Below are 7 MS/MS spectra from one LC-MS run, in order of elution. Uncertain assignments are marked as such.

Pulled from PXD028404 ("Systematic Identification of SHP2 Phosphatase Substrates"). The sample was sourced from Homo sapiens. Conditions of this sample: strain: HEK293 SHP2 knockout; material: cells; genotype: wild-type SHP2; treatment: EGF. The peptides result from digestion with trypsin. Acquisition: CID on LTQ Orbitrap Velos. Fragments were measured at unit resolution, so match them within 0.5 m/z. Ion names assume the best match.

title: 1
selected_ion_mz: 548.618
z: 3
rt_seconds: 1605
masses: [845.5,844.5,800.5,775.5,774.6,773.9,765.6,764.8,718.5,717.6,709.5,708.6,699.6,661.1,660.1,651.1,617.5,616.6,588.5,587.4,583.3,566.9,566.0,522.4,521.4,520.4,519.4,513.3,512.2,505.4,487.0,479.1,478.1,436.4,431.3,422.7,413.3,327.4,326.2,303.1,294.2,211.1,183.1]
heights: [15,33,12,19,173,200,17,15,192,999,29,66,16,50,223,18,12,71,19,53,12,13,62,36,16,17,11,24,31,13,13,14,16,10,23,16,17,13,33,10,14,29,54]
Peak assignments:
431.3,y3 +QRK
587.4,y5 +GV
844.5,y8 +AGE
522.4,y10^2 +AQ
566.0,y11^2 +S
616.6,y12^2 +T
660.1,y13^2 +S
717.6,y14^2 +D
773.9,y15^2 +L
211.1,b2 +PL
326.2,b3 +D
588.5,y5 iso1
845.5,y8 iso1
Proposed peptide: PLDSTSAQAGEGVQRK 0.99
PTMs: none | Explained intensity: 66% | Protein: Docking protein 1 (DOK1, Q99704) | Residues: 318-333 | Taxon: Homo sapiens

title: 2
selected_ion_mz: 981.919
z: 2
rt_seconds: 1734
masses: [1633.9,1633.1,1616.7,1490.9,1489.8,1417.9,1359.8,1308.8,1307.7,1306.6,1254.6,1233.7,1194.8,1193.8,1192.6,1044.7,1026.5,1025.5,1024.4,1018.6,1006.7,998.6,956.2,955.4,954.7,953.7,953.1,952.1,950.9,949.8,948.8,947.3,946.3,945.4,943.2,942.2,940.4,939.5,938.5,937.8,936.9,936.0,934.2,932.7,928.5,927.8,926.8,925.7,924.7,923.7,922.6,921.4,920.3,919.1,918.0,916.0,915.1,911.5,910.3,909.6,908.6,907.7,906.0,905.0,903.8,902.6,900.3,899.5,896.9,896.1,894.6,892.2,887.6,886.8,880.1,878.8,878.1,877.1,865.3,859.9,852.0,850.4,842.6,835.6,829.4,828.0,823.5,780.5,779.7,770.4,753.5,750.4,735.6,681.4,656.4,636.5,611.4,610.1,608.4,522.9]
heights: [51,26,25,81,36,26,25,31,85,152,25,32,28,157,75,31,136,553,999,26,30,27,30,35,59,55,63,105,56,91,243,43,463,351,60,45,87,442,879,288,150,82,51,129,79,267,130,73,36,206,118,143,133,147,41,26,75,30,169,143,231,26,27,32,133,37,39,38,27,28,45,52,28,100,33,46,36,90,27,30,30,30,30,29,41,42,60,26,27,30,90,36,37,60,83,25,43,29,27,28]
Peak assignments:
1024.4,y9
1192.6,y11 +PA
1306.6,y12 +N
1633.9,y15 +PTE
656.4,b7
770.4,b8 +N
938.5,b10 +PA
1233.7,b13 +PPT
1489.8,b15 +QQ
829.4,y8-98
1616.7,y15-17
753.5,b8-17
850.4,b9-17
920.3,b10-18
921.4,b10-17
1018.6,b11-17
932.7,prec-98^2
939.5,b10 iso1
1025.5,y9 iso1
1307.7,y12 iso1
Proposed peptide: AGEAPTENPAPPTQQS(ph)SAE isolated at M+1 0.55 / AGEAPTENPAPPTQQSS(ph)AE isolated at M+1 0.15 / anything else 0.30

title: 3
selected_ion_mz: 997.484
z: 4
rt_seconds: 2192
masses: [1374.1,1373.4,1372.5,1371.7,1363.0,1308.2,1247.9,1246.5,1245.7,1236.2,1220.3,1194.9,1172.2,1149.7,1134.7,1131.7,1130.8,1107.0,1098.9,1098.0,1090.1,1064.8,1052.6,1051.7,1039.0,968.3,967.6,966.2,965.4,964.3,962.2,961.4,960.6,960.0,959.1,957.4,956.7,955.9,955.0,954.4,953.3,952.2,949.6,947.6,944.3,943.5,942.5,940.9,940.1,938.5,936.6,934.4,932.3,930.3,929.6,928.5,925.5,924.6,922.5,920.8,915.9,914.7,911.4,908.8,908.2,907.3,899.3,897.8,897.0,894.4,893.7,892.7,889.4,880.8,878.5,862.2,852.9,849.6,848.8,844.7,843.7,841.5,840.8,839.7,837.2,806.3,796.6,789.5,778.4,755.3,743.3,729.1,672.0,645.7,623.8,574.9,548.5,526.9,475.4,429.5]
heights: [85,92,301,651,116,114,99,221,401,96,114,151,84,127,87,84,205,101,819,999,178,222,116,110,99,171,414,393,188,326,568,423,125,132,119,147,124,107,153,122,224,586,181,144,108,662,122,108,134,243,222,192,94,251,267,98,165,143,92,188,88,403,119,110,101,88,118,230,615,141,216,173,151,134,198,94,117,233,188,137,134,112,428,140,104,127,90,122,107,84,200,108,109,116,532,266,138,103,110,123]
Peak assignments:
1245.7,y11
897.0,y16^2
1098.0,b20^2
1194.9,b22^2 +PP
Proposed peptide: GSYNRAPQQQPPPQQPPPPQPPPQQPPPPPSY(ph)SPAR isolated at M+1 0.40 / GSYNRAPQQQPPPQQPPPPQ(deam)PPPQQPPPPPSYS(ph)PAR 0.15 / GSYN(deam)RAPQQQPPPQQPPPPQPPPQQPPPPPSYS(ph)PAR 0.10 / anything else 0.35

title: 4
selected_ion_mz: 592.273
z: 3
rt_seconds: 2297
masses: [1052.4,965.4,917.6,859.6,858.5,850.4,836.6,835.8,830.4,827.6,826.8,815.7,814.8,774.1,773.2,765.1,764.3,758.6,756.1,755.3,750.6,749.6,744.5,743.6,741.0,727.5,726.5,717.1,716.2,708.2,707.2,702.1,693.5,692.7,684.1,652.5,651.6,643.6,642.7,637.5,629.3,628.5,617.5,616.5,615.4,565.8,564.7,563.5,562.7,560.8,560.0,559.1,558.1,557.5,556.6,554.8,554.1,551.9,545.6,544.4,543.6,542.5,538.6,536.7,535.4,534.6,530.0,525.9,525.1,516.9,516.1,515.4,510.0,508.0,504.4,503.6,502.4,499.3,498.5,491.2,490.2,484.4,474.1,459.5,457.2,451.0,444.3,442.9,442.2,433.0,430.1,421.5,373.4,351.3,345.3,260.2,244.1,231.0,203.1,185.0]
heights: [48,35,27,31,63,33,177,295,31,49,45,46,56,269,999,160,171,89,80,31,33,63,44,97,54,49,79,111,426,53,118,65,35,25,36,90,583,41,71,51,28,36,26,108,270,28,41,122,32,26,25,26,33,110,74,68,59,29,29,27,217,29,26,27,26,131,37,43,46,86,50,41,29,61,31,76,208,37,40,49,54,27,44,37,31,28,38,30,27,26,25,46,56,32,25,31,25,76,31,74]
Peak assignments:
260.2,y2 +IK
502.4,y4 +EL
615.4,y5 +L
743.6,y6 +Q
858.5,y7 +D
651.6,y11^2
716.2,y12^2 +E
773.2,y13^2 +N
231.0,b2 +DD
345.3,b3 +N
474.1,b4 +E
516.9,b9^2
758.6,b13^2
203.1,a2
503.6,y4 iso1
616.5,y5 iso1
744.5,y6 iso1
859.6,y7 iso1
Proposed peptide: DDNEDRGDDQLELIK 0.99
PTMs: none | Explained intensity: 41% | Protein: Heterogeneous nuclear ribonucleoproteins C1/C2 (HNRNPC, P07910) | Residues: 270-284 | Taxon: Homo sapiens

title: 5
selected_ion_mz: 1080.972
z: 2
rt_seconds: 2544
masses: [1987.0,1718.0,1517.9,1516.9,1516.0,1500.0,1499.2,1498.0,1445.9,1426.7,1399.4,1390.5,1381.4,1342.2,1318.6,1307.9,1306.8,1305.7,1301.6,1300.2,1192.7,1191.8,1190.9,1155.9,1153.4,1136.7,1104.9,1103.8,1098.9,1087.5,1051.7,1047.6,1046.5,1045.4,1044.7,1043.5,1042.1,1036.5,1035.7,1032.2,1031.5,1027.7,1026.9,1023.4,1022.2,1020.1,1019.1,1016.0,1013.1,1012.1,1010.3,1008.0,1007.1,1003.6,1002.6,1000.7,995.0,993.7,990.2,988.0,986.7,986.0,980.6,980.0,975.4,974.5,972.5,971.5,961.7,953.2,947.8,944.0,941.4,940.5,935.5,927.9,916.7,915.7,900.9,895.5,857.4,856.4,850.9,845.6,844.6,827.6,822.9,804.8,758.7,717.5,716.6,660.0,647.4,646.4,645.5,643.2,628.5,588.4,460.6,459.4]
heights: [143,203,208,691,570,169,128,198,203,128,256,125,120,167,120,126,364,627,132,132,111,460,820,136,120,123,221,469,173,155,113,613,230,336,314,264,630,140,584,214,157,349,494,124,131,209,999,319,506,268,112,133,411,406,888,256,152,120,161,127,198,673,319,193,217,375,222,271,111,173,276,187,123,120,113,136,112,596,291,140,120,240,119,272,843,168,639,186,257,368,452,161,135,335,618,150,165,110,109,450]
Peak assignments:
459.4,y4
588.4,y5 +E
645.5,y6 +G
716.6,y7 +A
844.6,y8 +Q
915.7,y9 +A
1002.6,y10 +S
1103.8,y11 +T
1190.9,y12 +S
1305.7,y13 +D
1516.0,y15 +PL
758.7,y15^2
1718.0,y17 +SD
856.4,b7
971.5,b8 +D
1445.9,b13
1516.9,b14 +A
1987.0,b19
827.6,y8-17
1498.0,y15-18
628.5,b5-18 or y6-17
460.6,y4 iso1
845.6,y8 iso1
857.4,b7 iso1
916.7,y9 iso1
1003.6,y10 iso1
1104.9,y11 iso1
1191.8,y12 iso1
1306.8,y13 iso1
1517.9,b14 iso1
Proposed peptide: SLY(ph)SDPLDSTSAQAGEGVQR 0.90
PTMs: phosphorylation on Y3 | Explained intensity: 40% | Protein: Docking protein 1 (DOK1, Q99704) | Residues: 313-332 | Taxon: Homo sapiens

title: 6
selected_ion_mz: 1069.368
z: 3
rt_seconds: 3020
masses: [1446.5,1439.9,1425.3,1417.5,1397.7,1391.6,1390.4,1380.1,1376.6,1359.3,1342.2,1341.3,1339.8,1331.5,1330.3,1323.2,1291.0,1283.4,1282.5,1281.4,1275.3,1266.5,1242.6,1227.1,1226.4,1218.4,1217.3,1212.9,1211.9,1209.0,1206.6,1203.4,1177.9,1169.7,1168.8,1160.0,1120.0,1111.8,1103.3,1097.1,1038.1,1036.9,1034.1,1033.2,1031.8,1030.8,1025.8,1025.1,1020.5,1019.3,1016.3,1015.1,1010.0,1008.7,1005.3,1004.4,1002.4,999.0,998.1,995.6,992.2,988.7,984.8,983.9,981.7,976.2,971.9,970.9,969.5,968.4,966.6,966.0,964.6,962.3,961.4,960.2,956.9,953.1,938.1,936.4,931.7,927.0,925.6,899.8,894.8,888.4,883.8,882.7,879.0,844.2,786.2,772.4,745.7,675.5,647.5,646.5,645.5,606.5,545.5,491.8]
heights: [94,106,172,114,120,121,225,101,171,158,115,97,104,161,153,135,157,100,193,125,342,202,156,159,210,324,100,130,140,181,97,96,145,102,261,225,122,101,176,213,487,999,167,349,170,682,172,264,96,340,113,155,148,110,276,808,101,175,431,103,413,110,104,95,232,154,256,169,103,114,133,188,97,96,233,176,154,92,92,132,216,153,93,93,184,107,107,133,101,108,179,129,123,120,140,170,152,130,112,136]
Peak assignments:
545.5,y5
646.5,y6 +T
981.7,y9 +VHV
927.0,y16^2
1209.0,y20^2
1266.5,y21^2 +D
998.1,b16^2
1331.5,b22^2
1275.3,y22-98^2
1282.5,b22-98^2
1036.9,prec-98^3
Proposed peptide: VTETEDDS(ph)DS(ph)DS(ph)DDDEDDVHVTIGDIK 0.80 / anything else 0.20

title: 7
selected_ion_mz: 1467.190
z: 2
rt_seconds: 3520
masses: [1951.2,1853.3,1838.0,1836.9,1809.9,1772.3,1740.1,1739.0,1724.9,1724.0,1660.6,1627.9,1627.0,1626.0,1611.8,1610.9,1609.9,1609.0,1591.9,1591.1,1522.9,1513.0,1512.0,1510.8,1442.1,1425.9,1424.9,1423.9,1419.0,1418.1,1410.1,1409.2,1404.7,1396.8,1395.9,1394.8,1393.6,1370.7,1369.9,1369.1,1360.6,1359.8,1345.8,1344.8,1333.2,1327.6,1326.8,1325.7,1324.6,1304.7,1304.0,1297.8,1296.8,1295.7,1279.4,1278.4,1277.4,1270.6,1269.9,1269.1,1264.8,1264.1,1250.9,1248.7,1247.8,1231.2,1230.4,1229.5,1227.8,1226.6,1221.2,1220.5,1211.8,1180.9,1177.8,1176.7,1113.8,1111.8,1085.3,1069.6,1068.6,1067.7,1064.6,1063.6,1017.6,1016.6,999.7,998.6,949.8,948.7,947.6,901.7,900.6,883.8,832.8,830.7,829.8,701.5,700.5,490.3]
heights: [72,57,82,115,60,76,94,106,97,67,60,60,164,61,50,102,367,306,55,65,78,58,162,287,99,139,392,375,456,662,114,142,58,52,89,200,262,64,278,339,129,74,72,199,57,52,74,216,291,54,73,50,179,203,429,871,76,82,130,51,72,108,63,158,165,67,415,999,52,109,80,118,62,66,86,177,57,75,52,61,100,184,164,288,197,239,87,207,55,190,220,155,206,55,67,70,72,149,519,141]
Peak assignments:
490.3,y4
700.5,y6 +PL
900.6,y8 +AE
1063.6,y9 +Y
1176.7,y10 +L
1247.8,y11 +A
1344.8,y12 +P
1609.0,y14 +S(ph)P
1724.0,y15 +D
1836.9,y16 +L
1278.4,y23^2
1324.6,b12
1510.8,y14-98
1626.0,y15-98
1739.0,y16-98
998.6,b10-98
1111.8,b11-98
1226.6,b12-98
1393.6,b13-98
1229.5,y22^2 or y23-98^2
1418.1,prec-98^2
701.5,y6 iso1
999.7,b10-98 iso1
1064.6,y9 iso1
1177.8,y10 iso1
1227.8,b12-98 iso1
1248.7,y11 iso1
1325.7,b12 iso1
1345.8,y12 iso1
1394.8,b13-98 iso1
1512.0,y14-98 iso1
1609.9,y14 iso1
1740.1,y16-98 iso1
1838.0,y16 iso1
Proposed peptide: LPS(ph)PPGPQELLDS(ph)PPALYAEPLDSLR isolated at M+1 0.98
PTMs: phosphorylation on S3 and phosphorylation on S13 | Explained intensity: 49% | Protein: Docking protein 1 (DOK1, Q99704) | Residues: 279-304 | Taxon: Homo sapiens